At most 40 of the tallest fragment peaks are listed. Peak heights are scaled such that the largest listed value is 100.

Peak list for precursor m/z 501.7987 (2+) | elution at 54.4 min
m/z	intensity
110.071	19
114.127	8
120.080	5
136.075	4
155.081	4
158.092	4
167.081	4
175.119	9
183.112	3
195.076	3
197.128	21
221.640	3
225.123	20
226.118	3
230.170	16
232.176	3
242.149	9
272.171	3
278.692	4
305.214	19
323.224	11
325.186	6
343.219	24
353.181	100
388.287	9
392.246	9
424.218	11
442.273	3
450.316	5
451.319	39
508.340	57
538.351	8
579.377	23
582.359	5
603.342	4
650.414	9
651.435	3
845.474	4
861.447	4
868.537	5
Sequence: ASPPAAGK[+304.2071] [very likely]
Modifications: a TMTpro tag on K8 | Elemental formula: C38[13C]7H76N10[15N]2O13 | Mass error: -0.2 ppm | Intensity explained: 53% | Cleavages seen: 4 of 7 | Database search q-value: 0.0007 | Species: Mus musculus | Order not fixed by the main ion series: A1-P4
Annotated peaks: 305.21 -> intact tag, 325.19 -> a4, 353.18 -> b4, 424.22 -> b5, 451.32 -> y1, 508.34 -> y2, 579.38 -> y3, 650.41 -> y4

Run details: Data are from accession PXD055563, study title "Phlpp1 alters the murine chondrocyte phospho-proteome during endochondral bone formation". Sampled organism(s): Mus musculus. Experimental condition: material: chondrocytes; extract: total protein (unenriched); fraction: 10. Digest: trypsin. Instrument | Orbitrap Fusion Lumos.